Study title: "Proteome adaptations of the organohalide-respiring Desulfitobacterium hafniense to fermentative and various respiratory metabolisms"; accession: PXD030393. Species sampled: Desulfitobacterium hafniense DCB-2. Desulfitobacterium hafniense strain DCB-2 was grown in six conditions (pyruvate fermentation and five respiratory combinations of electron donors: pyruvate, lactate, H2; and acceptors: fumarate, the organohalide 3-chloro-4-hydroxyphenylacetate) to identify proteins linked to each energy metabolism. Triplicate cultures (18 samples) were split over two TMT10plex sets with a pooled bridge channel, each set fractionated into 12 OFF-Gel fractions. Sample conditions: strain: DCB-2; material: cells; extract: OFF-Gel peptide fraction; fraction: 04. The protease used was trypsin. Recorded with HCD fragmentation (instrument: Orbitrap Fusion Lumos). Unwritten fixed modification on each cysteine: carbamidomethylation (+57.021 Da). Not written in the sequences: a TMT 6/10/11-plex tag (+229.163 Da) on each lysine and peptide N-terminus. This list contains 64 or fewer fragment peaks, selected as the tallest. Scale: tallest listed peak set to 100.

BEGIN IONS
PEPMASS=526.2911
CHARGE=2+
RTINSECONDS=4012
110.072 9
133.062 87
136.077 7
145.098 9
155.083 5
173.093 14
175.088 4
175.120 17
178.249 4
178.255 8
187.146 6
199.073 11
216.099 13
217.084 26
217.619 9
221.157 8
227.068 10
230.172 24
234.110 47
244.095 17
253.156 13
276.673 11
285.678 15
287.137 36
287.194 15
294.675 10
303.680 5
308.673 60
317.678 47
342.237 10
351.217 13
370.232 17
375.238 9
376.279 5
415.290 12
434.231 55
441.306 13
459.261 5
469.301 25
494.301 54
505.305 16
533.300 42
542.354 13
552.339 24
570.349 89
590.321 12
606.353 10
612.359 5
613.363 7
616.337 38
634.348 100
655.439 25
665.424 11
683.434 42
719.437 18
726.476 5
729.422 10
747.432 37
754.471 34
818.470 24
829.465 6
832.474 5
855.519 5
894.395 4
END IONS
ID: GM[Oxidation]VTIATN (prob. 0.99)
Modified residues: oxidation on M2; Precursor error: +8.9 ppm; Share of listed intensity explained: 62%; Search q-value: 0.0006; Protein's organism: Desulfitobacterium hafniense; Measured neutral mass: 1050.568 Da; Residues whose order the peaks leave open: none
Matched peaks: 634.35 b4+ | 570.35 b4-CH4SO+ | 133.06 y1+ | 434.23 b2+ | 234.11 y2+ | 683.43 b5-CH4SO+ | 533.30 b3+ | 616.34 b4-H2O+ | 747.43 b5+ | 287.14 y3-H2O+ | 754.47 b6-CH4SO+ | 217.08 y2-NH3+ | 469.30 b3-CH4SO+ | 818.47 b6+ | 230.17 tag ion | 719.44 a5+ | 370.23 b2-CH4SO+ | 505.31 a3+ | 287.19 b1+ | 173.09 internal AT | 216.10 y2-H2O+ | 606.35 a4+ | 729.42 b5-H2O+ | 145.10 internal AT-CO | 855.52 b7-CH4SO+ | 155.08 internal AT-H2O